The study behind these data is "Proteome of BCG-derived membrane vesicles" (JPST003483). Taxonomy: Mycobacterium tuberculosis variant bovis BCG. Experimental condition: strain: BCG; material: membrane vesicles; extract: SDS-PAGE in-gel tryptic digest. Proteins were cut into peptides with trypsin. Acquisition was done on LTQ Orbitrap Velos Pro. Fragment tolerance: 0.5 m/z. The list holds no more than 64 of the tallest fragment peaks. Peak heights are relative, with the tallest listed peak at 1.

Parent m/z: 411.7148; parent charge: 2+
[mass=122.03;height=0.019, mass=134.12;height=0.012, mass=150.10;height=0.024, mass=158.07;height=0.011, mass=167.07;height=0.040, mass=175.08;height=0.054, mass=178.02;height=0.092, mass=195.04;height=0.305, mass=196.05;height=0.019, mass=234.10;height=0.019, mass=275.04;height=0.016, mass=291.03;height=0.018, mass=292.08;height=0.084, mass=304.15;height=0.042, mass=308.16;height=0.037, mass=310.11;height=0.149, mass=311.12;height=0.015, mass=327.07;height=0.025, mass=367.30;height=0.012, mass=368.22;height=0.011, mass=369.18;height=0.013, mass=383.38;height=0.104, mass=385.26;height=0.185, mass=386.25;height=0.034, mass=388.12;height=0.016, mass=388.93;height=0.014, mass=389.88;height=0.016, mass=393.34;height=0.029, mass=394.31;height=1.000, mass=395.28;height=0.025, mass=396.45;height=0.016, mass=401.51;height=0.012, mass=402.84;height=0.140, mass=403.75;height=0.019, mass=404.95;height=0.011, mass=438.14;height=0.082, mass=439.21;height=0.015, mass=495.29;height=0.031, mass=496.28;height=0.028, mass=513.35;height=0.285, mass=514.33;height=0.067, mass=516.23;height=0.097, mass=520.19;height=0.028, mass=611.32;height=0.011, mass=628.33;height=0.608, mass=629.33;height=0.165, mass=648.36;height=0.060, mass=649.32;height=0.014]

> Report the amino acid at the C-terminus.
The residue is arginine (R).

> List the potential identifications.
GHDQPIR
Confidence in the match: near certain, 99%

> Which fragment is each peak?
175.08 → y1
385.26 → y3
513.35 → y4
628.33 → y5
383.38 → y6++
195.04 → b2
310.11 → b3
438.14 → b4
648.36 → b6
495.29 → y4-H2O
178.02 → b2-NH3
292.08 → b3-H2O
167.07 → a2
402.84 → prec-H2O++
386.25 → y3 M+1
439.21 → b4 M+1
514.33 → y4 M+1
629.33 → y5 M+1
649.32 → b6 M+1

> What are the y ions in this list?
y1, y3, y4, y5 and y6.

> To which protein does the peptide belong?
Uncharacterized protein Rv1320c (Rv1320c, P9WQ29), residues 523 to 529.